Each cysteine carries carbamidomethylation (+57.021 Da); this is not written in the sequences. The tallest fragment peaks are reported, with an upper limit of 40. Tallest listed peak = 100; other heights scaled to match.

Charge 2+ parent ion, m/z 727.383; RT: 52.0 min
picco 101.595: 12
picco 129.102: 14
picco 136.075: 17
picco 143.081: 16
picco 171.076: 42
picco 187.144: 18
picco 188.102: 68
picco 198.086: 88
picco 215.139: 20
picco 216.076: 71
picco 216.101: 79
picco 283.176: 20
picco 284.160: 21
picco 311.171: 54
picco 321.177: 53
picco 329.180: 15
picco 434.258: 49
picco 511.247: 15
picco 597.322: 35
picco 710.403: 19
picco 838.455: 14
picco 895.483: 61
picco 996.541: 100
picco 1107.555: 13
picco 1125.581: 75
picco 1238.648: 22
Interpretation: NTIETGGALYISSK
Confidence: near certain
Calculated mass: 1452.7460 Da
Matched intensity: 81%
Bonds covered: 9 of 13
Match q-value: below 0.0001
Taxon: Streptococcus mutans
What each peak is:
picco 101.595: 12 <?>
picco 129.102: 14 <y(1)-H2O+>
picco 136.075: 17 <imm. Y>
picco 143.081: 16 <?>
picco 171.076: 42 <?>
picco 187.144: 18 <int TI-CO>
picco 188.102: 68 <a(2)+>
picco 198.086: 88 <b(2)-H2O+>
picco 215.139: 20 <int TI>
picco 216.076: 71 <?>
picco 216.101: 79 <b(2)+>
picco 283.176: 20 <?>
picco 284.160: 21 <?>
picco 311.171: 54 <b(3)-H2O+>
picco 321.177: 53 <y(3)+>
picco 329.180: 15 <b(3)+>
picco 434.258: 49 <y(4)+>
picco 511.247: 15 <?>
picco 597.322: 35 <y(5)+>
picco 710.403: 19 <y(6)+>
picco 838.455: 14 <y(8)+>
picco 895.483: 61 <y(9)+>
picco 996.541: 100 <y(10)+>
picco 1107.555: 13 <y(11)-H2O+>
picco 1125.581: 75 <y(11)+>
picco 1238.648: 22 <y(12)+>

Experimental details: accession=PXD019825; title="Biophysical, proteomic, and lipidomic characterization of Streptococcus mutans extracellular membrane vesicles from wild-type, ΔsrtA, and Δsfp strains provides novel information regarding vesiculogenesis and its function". The sample under study is from Streptococcus mutans serotype C. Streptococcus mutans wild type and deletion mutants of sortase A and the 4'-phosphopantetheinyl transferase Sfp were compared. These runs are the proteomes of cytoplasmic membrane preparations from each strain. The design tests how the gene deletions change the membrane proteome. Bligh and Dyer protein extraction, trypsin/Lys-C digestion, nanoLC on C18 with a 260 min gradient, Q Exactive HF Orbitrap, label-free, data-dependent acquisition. Sample details: material: cytoplasmic membrane; medium: Terleckyj defined medium; genotype: srtA deletion. Proteins were subjected to digestion with trypsin. MS instrument: Q Exactive HF.